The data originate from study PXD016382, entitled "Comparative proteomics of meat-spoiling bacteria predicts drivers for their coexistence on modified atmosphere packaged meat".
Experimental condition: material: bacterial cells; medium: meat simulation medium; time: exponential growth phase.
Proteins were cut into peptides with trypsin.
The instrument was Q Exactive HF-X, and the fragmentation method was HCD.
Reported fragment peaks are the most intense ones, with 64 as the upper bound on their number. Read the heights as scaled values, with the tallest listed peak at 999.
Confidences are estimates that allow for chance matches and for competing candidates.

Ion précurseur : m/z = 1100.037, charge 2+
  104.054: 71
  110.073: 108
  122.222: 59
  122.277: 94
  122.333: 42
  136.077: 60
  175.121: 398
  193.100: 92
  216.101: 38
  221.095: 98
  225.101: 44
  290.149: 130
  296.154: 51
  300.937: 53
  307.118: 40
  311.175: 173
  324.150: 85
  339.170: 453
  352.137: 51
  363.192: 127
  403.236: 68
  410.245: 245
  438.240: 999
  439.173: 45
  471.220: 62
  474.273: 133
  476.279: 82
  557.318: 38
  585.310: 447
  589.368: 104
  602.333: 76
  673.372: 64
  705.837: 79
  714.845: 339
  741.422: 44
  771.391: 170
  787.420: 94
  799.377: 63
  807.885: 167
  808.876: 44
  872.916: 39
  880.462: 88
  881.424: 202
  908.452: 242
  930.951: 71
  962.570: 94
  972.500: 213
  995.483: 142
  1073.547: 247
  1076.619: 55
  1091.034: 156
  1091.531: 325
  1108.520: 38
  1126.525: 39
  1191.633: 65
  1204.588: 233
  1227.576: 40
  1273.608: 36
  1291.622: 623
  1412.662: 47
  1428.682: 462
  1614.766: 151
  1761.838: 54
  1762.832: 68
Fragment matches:
- y1, 175.121
- y2, 290.149
- y3, 403.236
- y4, 474.273
- y5, 602.333
- y6, 673.372
- y7, 787.420
- y9, 972.500
- y10, 1073.547
- y11, 1204.588
- y12, 1291.622
- y13, 1428.682
- y13²⁺, 714.845
- y14, 1614.766
- y14²⁺, 807.885
- y15, 1761.838
- y15²⁺, 881.424
- y16²⁺, 930.951
- b3, 339.170
- b4, 438.240
- b5, 585.310
- b6, 771.391
- b7, 908.452
- b8, 995.483
- b9, 1126.525
- b10, 1227.576
- b12, 1412.662
- b14²⁺, 799.377
- y12-H2O, 1273.608
- y13-H2O²⁺, 705.837
- b9-H2O, 1108.520
- a3, 311.175
- a4, 410.245
- a5, 557.318
- a7, 880.462
- p-H2O²⁺, 1091.034
- p-NH3²⁺, 1091.531
- internal HS, 225.101
- internal WH-CO, 296.154
- internal WH, 324.150
- internal FWH, 471.220
- Imm-M, 104.054
- Imm-H, 110.073
- y15 isotope, 1762.832
ID: [-17.0265]-QNIVFWHSMTGQNAQAIDR
How sure: high
Matched intensity: 86%
Bond coverage: 15 of 18
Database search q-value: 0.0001
Measured neutral mass: 2198.059 Da
Order not fixed by the main ion series: Q1-I3, G11-Q12